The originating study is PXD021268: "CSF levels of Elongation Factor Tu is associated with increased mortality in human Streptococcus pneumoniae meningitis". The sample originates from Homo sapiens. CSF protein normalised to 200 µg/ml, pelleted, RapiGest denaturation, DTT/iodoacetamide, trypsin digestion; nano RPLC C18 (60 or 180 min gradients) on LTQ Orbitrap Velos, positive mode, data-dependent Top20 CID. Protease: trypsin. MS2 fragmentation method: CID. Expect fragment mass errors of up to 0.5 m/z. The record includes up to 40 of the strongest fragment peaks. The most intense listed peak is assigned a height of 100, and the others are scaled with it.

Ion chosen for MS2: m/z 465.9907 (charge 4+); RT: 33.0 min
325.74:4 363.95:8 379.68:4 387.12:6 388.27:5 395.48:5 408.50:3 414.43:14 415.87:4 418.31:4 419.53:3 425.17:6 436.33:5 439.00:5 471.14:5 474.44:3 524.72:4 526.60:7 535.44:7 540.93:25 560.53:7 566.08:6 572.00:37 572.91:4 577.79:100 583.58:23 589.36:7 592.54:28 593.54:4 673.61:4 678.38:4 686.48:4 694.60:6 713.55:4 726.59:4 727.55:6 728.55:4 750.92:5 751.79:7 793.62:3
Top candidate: (cam)-LQHLENELTHDIITK (55%) / LQH(cam)LENELTHDIITK (30%)
The fragments leave the site open.
Source protein: Alpha-1-antitrypsin (SERPINA1, P01009)
Protein positions: 284-298
Precursor neutral mass: 1859.934 Da
Fragment annotation for the leading candidate: {"474.44": "y4", "589.36": "y5", "726.59": "y6", "414.43": "y7^2", "592.54": "y10^2", "436.33": "b3", "678.38": "b5", "583.58": "y10-18^2", "418.31": "b3-18"}